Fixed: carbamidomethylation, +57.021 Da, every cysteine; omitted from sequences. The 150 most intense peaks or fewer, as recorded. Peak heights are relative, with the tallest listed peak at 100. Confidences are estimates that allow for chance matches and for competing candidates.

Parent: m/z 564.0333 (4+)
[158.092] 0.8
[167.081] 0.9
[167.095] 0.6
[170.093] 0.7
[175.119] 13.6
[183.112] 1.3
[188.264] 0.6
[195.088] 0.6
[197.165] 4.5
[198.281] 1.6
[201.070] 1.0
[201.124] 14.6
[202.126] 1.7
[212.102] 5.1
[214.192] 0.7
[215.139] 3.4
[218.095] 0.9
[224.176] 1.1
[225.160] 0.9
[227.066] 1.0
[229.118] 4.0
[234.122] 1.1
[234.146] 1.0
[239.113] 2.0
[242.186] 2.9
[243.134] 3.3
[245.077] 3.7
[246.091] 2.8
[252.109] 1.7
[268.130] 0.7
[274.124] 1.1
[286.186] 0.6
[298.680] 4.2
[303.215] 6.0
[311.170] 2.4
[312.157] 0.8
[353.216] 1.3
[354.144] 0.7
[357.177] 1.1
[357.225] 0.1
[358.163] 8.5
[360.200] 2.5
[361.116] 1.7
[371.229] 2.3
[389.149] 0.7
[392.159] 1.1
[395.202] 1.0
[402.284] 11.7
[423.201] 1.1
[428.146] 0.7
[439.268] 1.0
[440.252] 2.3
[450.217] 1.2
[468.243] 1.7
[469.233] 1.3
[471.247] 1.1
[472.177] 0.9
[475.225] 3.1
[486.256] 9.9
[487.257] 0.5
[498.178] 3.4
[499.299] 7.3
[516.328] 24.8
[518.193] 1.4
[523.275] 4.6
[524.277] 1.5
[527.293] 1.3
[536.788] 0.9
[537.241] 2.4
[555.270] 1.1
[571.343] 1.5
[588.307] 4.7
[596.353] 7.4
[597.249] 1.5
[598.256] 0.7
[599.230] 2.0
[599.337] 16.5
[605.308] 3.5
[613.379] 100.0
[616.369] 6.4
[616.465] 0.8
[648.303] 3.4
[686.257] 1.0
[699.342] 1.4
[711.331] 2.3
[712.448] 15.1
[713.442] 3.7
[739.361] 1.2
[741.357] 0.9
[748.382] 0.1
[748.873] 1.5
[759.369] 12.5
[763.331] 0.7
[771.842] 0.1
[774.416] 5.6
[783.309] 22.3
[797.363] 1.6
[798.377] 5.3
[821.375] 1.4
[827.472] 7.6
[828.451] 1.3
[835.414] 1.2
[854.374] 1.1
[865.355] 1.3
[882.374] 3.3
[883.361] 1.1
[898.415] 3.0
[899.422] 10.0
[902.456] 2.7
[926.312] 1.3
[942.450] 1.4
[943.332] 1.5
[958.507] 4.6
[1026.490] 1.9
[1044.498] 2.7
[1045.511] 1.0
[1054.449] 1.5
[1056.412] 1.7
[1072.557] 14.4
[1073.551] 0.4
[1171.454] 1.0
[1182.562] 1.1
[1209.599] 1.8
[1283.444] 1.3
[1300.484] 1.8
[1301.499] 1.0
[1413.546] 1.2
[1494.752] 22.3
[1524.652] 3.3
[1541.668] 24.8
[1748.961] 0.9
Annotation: 175.119: y1 +R, 303.215: y2 +K, 402.284: y3 +V, 516.328: y4 +N, 613.379: y5 +P, 712.448: y6 +V, 827.472: y7 +D, 958.507: y8 +M, 1072.557: y9 +N, 536.788: y9++, 1209.599: y10 +H, 605.308: y10++, 699.342: y12++ +ST, 1494.752: y13 +P, 242.186: b2 +KL, 371.229: b3 +E, 486.256: b4 +D, 599.337: b5 +L, 759.369: b6 +C, 1044.498: b9 +PST, 648.303: b11++ +HN, 1541.668: b13 +MD, 158.092: y1-NH3, 286.186: y2-NH3, 499.299: y4-NH3, 596.353: y5-NH3, 298.680: y5-NH3++, 471.247: y8-NH3++, 739.361: y13-NH3++, 224.176: b2-H2O, 225.160: b2-NH3, 353.216: b3-H2O, 468.243: b4-H2O, 469.233: b4-NH3, 741.357: b6-H2O, 1026.490: b9-H2O, 1524.652: b13-NH3, 214.192: a2, 571.343: a5, 201.124: int DL-CO, 212.102: int PN, 215.139: int LE-CO, 218.095: int NM-CO, 227.066: int ED-H2O, 229.118: int DL, 239.113: int TH, 243.134: int LE, 245.077: int ED, 246.091: int NM, 252.109: int HN, 274.124: int LC, 311.170: int VPN, 312.157: int DVP, 358.163: int LED, 361.116: int NMD, 389.149: int DLC, 423.201: int PSTH, 439.268: int PNVK, 498.178: int HNMD, 518.193: int EDLC, 537.241: int PSTHN, 202.126: int DL-CO isotope, 487.257: b4 isotope, 1073.551: y9 isotope
Candidate peptides:
#1 KLEDLCPSTHNMDVPNVKR: 0.99
Modified residues: only the fixed ones
Mass error: -0.0 ppm
Bonds covered: 16 of 18
Source protein: Eukaryotic translation initiation factor 5A (SMACR_01714, A0A8S9A1U8)
Protein positions: 75-93
Species: Sordaria macrospora
Observed mass: 2252.104 Da
Order not shown by the fragments: K1-L2, S8-T9

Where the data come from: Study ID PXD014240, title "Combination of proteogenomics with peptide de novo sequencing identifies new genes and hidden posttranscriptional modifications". Sampled organism(s): Sordaria macrospora. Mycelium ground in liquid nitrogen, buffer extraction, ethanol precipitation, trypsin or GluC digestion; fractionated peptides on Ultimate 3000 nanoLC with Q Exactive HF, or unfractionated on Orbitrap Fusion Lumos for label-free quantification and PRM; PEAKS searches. The sample: strain: R19027 (wild type); genotype: wild type; genome: PRJNA391581; material: mycelium; time: 7 days; medium: BMM liquid medium; method: trypsin digestion, pH 8. Protein cleavage by trypsin.